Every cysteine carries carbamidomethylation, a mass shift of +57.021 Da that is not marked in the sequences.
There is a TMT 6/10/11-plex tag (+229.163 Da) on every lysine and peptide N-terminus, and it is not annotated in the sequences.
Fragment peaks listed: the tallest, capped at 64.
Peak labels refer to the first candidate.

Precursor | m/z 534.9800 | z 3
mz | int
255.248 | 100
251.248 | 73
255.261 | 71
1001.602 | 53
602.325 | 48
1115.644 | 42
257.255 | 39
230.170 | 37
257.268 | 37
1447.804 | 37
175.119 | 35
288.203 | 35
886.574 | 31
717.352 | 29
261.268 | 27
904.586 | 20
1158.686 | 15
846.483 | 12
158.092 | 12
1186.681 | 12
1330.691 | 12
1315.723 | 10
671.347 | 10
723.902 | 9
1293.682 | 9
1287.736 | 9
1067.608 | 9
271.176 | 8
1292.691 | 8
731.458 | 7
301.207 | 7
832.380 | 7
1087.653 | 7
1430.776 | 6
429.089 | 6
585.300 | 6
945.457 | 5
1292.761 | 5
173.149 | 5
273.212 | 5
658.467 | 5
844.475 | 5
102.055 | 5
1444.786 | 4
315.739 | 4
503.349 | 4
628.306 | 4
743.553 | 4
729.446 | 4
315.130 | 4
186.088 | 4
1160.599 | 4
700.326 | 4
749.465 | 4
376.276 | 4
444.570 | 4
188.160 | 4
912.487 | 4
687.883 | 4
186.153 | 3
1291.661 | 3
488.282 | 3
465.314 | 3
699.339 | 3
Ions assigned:
b5: 1001.602
y5: 602.325
b6: 1115.644
cleaved tag: 230.170
y1: 175.119
y2: 288.203
b4: 886.574
y6: 717.352
a7: 1158.686
y1-NH3: 158.092
b7: 1186.681
b8: 1315.723
a8: 1287.736
y2-NH3: 271.176
b1: 301.207
y7: 832.380
a6: 1087.653
y5-NH3: 585.300
y8: 945.457
a1: 273.212
b2: 658.467
E immonium: 102.055
a3: 743.553
NAE internal: 315.130
y6-NH3: 700.326
y4: 488.282
y6-H2O: 699.339
Suggested sequence: AKLDN(deam)NAELR
Est. probability: 99%
Modifications: deamidation on N5
Molecular formula: C63[13C]8H121N17[15N]2O22
Mass error: +2.4 ppm
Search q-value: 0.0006
Observed mass: 1601.918 Da
Order not shown by the fragments: none

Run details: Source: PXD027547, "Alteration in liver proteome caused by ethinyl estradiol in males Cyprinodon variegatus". The sample was taken from Cyprinodon variegatus. Recorded for this sample: run type: fraction series; material: liver; sex: male; TMT mix: 5 ethinyl estradiol 100 ng/L pools and 5 solvent control (DMSO) pools; time: 7 days exposure. Enzyme: trypsin. Measured on LTQ Orbitrap Elite.